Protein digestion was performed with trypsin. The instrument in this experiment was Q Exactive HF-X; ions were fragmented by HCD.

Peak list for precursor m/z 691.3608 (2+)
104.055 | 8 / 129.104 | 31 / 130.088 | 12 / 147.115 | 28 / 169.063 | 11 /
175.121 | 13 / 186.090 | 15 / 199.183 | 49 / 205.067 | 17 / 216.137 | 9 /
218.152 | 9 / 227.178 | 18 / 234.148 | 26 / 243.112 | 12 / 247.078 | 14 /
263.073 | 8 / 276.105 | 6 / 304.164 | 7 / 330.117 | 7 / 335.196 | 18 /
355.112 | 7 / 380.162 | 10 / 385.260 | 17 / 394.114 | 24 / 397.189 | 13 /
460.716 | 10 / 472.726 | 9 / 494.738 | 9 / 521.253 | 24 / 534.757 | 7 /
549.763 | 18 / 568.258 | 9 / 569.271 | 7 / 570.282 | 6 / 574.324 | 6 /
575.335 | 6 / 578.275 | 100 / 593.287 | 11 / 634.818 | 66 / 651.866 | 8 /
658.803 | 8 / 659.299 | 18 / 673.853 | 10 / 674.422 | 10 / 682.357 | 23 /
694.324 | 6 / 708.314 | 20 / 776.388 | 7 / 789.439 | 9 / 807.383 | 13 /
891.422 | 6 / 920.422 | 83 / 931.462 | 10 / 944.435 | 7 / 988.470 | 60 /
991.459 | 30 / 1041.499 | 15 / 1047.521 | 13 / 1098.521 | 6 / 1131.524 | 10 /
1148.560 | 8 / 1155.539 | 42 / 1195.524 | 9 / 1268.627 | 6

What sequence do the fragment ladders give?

The precursor sits at m/z 691.3608 with charge 2+, so the neutral mass is 1380.707 Da.

The y series goes from the C-terminus, and its starting value is water plus a proton (19.018):
y1 147.115: +128.097 = K
y2 234.148: +87.033 = S
y3 335.196: +101.048 = T
y5 593.287: +258.091 = maybe E + E
y6 708.314: +115.027 = D
y7 807.383: +99.069 = V
y9 1041.499: +234.116 = a gap (could be A + Y, or F + S, or H + P, in either order)
y10 1098.521: +57.022 = G
y11 1155.539: +57.018 = G
y12 1268.627: +113.088 = L/I
Beyond the last y ion, up to the whole peptide (MH+): 113.09 = L/I

The b-ion series, read from the N-terminus, with a start of 1.007 (one proton):
b2 227.178: +226.171 = maybe L/I + L/I
b? 575.335: +348.157 = a stretch that the mass alone does not identify
b? 789.439: +214.104 = a gap (could be D + V, in either order)
b? 1047.521: +258.082 = maybe E + E
From the last b ion to the whole peptide (MH+ - H2O): 316.18 = a stretch that the mass alone does not identify

What the steps support is LLGG<234.116>VD<258.082>TSK; they leave the rest open. Mass does not tell L from I, so L stands for either.

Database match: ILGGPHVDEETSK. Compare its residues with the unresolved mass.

234.116: PH, 234.112 by calculation
258.082: EE, 258.085 by calculation
Its calculated mass is 1380.689 Da, and the precursor gives 1380.707.

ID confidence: 0.99
Fragment assignments:
y1: 147.115
y2: 234.148
y3: 335.196
y5: 593.287
y6: 708.314
y7: 807.383
y8^2: 472.726
y9: 1041.499
y9^2: 521.253
y10: 1098.521
y10^2: 549.763
y11: 1155.539
y11^2: 578.275
y12: 1268.627
y12^2: 634.818
b2: 227.178
b6: 575.335
b8: 789.439
b10: 1047.521
y1-H2O: 129.104
y1-NH3: 130.088
y2-H2O: 216.137
y11-H2O^2: 569.271
a2: 199.183
prec-H2O^2: 682.357